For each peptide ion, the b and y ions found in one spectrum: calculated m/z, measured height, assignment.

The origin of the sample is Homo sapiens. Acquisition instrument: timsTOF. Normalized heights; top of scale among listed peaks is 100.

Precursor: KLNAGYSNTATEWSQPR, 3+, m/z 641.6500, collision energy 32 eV
ion at 400.230, 31 <y3>
ion at 427.266, 60 <b4>
ion at 487.262, 67 <y4>
ion at 625.804, 92 <b12²⁺>
ion at 647.351, 73 <b6>
ion at 673.342, 96 <y5>
ion at 734.383, 39 <b7>
ion at 784.360, 38 <y14²⁺>
ion at 802.384, 92 <y6>
ion at 848.426, 81 <b8>
ion at 903.432, 51 <y7>
ion at 949.474, 100 <b9>
ion at 974.469, 51 <y8>
ion at 1020.511, 58 <b10>
ion at 1075.517, 39 <y9>
ion at 1250.601, 33 <b12>

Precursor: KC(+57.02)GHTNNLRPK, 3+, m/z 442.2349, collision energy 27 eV
ion at 244.166, 55 <y2>
ion at 346.154, 51 <b3>
ion at 400.267, 72 <y3>
ion at 421.746, 99 <y7²⁺>
ion at 483.213, 43 <b4>
ion at 490.275, 63 <y8²⁺>
ion at 513.351, 38 <y4>
ion at 518.786, 35 <y9²⁺>
ion at 589.796, 55 <b10²⁺>
ion at 598.801, 100 <y10²⁺>
ion at 627.394, 87 <y5>
ion at 741.437, 43 <y6>
ion at 842.484, 60 <y7>
ion at 979.543, 39 <y8>

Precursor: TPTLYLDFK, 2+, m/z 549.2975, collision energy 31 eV
ion at 294.181, 90 <y2>
ion at 300.155, 10 <b3>
ion at 409.208, 78 <y3>
ion at 413.239, 76 <b4>
ion at 522.292, 65 <y4>
ion at 576.303, 66 <b5>
ion at 685.356, 67 <y5>
ion at 689.387, 36 <b6>
ion at 798.440, 50 <y6>
ion at 804.414, 100 <b7>
ion at 899.487, 88 <y7>
ion at 996.540, 43 <y8>

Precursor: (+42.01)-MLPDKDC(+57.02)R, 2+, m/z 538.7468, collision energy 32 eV
ion at 287.142, 39 <b2>
ion at 335.150, 59 <y2>
ion at 450.177, 59 <y3>
ion at 578.271, 100 <y4>
ion at 693.298, 71 <y5>
ion at 790.351, 94 <y6>

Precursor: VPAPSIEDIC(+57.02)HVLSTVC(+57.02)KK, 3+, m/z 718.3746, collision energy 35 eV
ion at 197.128, 66 <b2>
ion at 268.166, 45 <b3>
ion at 365.218, 60 <b4>
ion at 418.239, 56 <y7²⁺>
ion at 435.238, 67 <y3>
ion at 534.307, 58 <y4>
ion at 536.303, 63 <y9²⁺>
ion at 610.292, 100 <b11²⁺>
ion at 616.318, 59 <y10²⁺>
ion at 635.354, 74 <y5>
ion at 659.827, 55 <b12²⁺>
ion at 672.860, 49 <y11²⁺>
ion at 722.387, 94 <y6>
ion at 730.373, 52 <y12²⁺>
ion at 809.404, 46 <b8>
ion at 810.409, 28 <b15²⁺>
ion at 835.471, 20 <y7>
ion at 851.437, 20 <y14²⁺>
ion at 894.953, 45 <y15²⁺>
ion at 922.488, 35 <b9>
ion at 934.539, 69 <y8>
ion at 943.479, 79 <y16²⁺>
ion at 978.998, 61 <y17²⁺>
ion at 1004.006, 50 <b18²⁺>
ion at 1082.519, 8 <b10>
ion at 1231.629, 64 <y10>

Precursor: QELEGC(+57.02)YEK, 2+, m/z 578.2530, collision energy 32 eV
ion at 258.108, 25 <b2>
ion at 276.155, 24 <y2>
ion at 439.219, 29 <y3>
ion at 557.257, 35 <b5>
ion at 599.249, 30 <y4>
ion at 656.271, 68 <y5>
ion at 717.287, 7 <b6>
ion at 785.313, 77 <y6>
ion at 880.351, 30 <b7>
ion at 898.398, 100 <y7>
ion at 1009.393, 18 <b8>
ion at 1027.440, 35 <y8>